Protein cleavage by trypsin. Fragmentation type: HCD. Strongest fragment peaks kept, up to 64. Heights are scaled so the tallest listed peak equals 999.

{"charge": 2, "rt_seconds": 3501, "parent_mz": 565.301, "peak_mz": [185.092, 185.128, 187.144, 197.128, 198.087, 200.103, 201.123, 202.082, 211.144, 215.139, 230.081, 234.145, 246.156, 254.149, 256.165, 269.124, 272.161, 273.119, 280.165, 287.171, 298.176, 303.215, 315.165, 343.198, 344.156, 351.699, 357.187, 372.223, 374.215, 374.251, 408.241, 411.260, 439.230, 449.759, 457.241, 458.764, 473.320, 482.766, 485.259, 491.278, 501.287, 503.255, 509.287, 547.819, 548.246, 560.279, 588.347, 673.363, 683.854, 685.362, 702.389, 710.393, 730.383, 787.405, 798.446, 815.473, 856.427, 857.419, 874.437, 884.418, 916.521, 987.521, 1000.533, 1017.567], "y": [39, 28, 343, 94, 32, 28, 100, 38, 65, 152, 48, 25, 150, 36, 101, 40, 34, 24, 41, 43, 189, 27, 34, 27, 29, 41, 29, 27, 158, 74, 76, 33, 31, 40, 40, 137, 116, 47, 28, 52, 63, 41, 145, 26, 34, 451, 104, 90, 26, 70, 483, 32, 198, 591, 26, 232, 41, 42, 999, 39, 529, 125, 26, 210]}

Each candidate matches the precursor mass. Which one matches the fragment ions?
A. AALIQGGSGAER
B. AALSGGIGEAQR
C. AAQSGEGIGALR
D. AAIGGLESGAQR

Choice B, AALSGGIGEAQR. Series b and y, matched ions: 3 for A, 11 for B, 1 for C and 4 for D.

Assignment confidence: 99%
Assignments: 374.215 = y3; 503.255 = y4; 560.279 = y5; 673.363 = y6; 730.383 = y7; 787.405 = y8; 874.437 = y9; 987.521 = y10; 256.165 = b3; 343.198 = b4; 457.241 = b6; 357.187 = y3-NH3; 856.427 = y9-H2O; 485.259 = y10-H2O(2+); 439.230 = b6-H2O; 185.128 = int(AL); 200.103 = int(AQ); 201.123 = int(LS); 202.082 = int(SGG); 254.149 = int(ALS-H2O); 272.161 = int(ALS); 315.165 = int(LSGG)